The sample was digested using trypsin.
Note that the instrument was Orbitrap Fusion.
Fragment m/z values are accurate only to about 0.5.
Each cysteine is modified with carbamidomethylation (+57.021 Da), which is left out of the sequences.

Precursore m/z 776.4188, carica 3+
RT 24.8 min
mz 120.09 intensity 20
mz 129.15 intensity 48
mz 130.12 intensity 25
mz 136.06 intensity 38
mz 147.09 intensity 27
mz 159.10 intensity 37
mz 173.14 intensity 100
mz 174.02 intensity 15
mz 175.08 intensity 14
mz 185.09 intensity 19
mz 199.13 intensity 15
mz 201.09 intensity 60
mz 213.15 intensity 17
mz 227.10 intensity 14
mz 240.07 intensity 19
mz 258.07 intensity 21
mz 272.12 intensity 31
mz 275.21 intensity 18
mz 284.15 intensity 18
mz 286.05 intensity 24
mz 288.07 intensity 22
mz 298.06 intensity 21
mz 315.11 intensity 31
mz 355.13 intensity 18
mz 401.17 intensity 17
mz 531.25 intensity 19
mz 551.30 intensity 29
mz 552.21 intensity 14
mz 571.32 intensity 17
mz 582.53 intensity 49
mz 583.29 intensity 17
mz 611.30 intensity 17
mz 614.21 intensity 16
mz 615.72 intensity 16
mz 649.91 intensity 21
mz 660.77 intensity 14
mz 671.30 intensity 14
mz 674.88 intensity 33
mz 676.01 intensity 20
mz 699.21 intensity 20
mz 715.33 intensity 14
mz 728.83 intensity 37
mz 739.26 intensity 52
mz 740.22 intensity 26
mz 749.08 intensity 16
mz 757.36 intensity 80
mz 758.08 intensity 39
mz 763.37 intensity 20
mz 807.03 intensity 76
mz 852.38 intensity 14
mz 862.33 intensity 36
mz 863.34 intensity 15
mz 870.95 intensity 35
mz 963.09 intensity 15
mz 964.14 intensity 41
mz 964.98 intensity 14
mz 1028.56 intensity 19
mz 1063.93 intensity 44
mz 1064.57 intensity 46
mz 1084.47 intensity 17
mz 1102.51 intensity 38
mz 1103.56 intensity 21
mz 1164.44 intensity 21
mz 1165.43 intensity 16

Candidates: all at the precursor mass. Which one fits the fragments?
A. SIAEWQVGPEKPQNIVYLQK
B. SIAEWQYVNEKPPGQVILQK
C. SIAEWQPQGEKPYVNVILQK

The answer is A, SIAEWQVGPEKPQNIVYLQK.

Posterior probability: 0.99
Peak identities:
ion	m/z
y1	147.09
y2	275.21
y4	551.30
y6	763.37
y9	1102.51
y10^2+	615.72
y12^2+	728.83
y13^2+	757.36
y14^2+	807.03
y15^2+	870.95
y16^2+	964.14
y17^2+	1028.56
y18^2+	1063.93
b2	201.09
b3	272.12
b4	401.17
b6	715.33
y1-H2O	129.15
y2-NH3	258.07
y11-H2O^2+	671.30
a2	173.14
Y immonium	136.06
W immonium	159.10
y9 iso1	1103.56